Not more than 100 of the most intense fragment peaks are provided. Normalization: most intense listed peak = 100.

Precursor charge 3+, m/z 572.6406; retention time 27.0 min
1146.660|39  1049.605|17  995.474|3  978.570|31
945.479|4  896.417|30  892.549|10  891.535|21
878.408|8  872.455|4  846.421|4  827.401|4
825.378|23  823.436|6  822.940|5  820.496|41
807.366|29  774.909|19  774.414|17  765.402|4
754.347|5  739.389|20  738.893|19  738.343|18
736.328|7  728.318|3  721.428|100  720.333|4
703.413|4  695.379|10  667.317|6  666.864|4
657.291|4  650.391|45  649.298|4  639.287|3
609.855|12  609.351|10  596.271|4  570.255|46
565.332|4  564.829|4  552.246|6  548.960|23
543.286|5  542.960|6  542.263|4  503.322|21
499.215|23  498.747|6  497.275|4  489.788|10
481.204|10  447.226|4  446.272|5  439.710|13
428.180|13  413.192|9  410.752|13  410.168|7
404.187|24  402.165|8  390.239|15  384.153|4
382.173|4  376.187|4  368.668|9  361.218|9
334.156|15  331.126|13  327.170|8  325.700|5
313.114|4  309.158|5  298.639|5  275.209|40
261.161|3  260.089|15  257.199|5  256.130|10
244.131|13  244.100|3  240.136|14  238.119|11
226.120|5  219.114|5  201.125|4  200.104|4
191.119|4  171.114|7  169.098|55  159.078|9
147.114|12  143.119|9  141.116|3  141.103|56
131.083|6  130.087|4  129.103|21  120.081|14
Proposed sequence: APASGDAPASAVAFLDKK (near certain)
Modifications: none; Chemical formula: C76H122N20O25; Cleavages seen: 17 of 17; From protein: Lipoprotein (C3Y92_10755, A0A4P6HM36); Location: 32-49; Neutral mass: 1714.900 Da; Order taken from the database: none
Fragment matches: 147.114 y1 | 275.209 y2 | 390.239 y3 | 503.322 y4 | 650.391 y5 | 325.700 y5^2 | 721.428 y6 | 361.218 y6^2 | 820.496 y7 | 410.752 y7^2 | 891.535 y8 | 446.272 y8^2 | 978.570 y9 | 489.788 y9^2 | 1049.605 y10 | 1146.660 y11 | 609.351 y12^2 | 666.864 y13^2 | 695.379 y14^2 | 738.893 y15^2 | 774.414 y16^2 | 822.940 y17^2 | 548.960 y17^3 | 169.098 b2 | 240.136 b3 | 327.170 b4 | 499.215 b6 | 570.255 b7 | 738.343 b9 | 825.378 b10 | 896.417 b11 | 129.103 y1-H2O | 130.087 y1-NH3 | 257.199 y2-H2O | 703.413 y6-H2O | 564.829 y11-H2O^2 | 765.402 y16-H2O^2 | 309.158 b4-H2O | 481.204 b6-H2O | 552.246 b7-H2O | 649.298 b8-H2O | 720.333 b9-H2O | 807.366 b10-H2O | 878.408 b11-H2O | 141.103 a2 | 542.263 a7 | 131.083 AS-CO internal | 143.119 AV-CO internal | 159.078 AS internal | 171.114 AV internal | 191.119 AF-CO internal | 219.114 AF internal | 238.119 PAS-H2O internal | 244.131 DK internal | 256.130 PAS internal | 260.089 SGD internal | 261.161 FL internal | 331.126 ASGD internal | 376.187 FLD internal | 428.180 PASGD internal | 447.226 AFLD internal | 497.275 PASAVA internal | 120.081 imm(F) | 565.332 y11-H2O^2+i | 609.855 y12^2+i | 739.389 y15^2+i | 774.909 y16^2+i | 823.436 y17^2+i

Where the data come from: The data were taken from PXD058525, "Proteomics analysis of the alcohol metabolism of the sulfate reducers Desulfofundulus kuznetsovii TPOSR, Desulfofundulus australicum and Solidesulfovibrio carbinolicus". Sample details: material: cells; genotype: wild type; treatment: electron donor: methanol; dose: 20 mM; medium: sulfate basal medium with cobalt and vitamin B12; time: mid-exponential phase. Proteolytic enzyme: trypsin. Recorded with HCD fragmentation (instrument: Orbitrap Exploris 480).